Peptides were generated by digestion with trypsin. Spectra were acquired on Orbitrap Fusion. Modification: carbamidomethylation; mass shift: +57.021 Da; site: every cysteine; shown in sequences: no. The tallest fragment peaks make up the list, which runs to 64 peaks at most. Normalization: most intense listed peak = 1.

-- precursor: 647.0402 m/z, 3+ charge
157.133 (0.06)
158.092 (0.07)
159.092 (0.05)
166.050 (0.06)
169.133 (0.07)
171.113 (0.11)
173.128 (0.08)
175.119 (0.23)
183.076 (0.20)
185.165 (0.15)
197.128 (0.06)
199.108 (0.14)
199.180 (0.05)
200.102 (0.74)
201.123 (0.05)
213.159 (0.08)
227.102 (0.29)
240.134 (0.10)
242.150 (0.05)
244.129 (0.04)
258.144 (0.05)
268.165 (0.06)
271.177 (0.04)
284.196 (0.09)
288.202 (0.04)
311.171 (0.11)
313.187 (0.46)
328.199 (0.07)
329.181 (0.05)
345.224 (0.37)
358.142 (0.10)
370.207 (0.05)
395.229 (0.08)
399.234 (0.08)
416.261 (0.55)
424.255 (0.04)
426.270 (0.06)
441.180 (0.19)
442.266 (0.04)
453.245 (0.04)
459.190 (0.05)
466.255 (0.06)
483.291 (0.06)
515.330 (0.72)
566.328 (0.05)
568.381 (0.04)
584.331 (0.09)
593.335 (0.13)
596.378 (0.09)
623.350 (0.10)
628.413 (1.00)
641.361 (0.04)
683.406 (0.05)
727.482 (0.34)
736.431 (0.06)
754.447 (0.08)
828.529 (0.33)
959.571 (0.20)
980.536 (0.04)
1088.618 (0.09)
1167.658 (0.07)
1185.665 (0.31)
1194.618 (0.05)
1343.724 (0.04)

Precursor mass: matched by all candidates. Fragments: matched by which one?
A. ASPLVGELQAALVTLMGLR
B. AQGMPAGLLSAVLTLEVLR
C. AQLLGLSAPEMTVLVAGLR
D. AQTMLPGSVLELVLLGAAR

Final answer: C, AQLLGLSAPEMTVLVAGLR. Match counts for b and y ions: 5 for A, 3 for B, 21 for C and 2 for D.

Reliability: near certain
Ion assignments: y1-NH3 158.092; internal LG 171.113; internal LS-CO 173.128; y1 175.119; b2-NH3 183.076; internal VL-CO 185.165; internal PE-CO 199.108; b2 200.102; internal LS 201.123; internal VL 213.159; internal PE 227.102; internal GLS-H2O 240.134; internal QL 242.150; internal GLS 258.144; y2-NH3 271.177; internal LLG 284.196; y2 288.202; b3 313.187; y3-NH3 328.199; internal GLSA 329.181; y3 345.224; internal PEM 358.142; y4-NH3 399.234; y4 416.261; b4 426.270; internal PEMT 459.190; b5 483.291; y5 515.330; a6 568.381; y11-H2O(2+) 584.331; y11(2+) 593.335; b6 596.378; y6 628.413; precursor-NH3(3+) 641.361; b7 683.406; y7 727.482; b8-H2O 736.431; b8 754.447; y8 828.529; y9 959.571; b10 980.536; y10 1088.618; y11-H2O 1167.658; y11 1185.665; b12-H2O 1194.618; y13 1343.724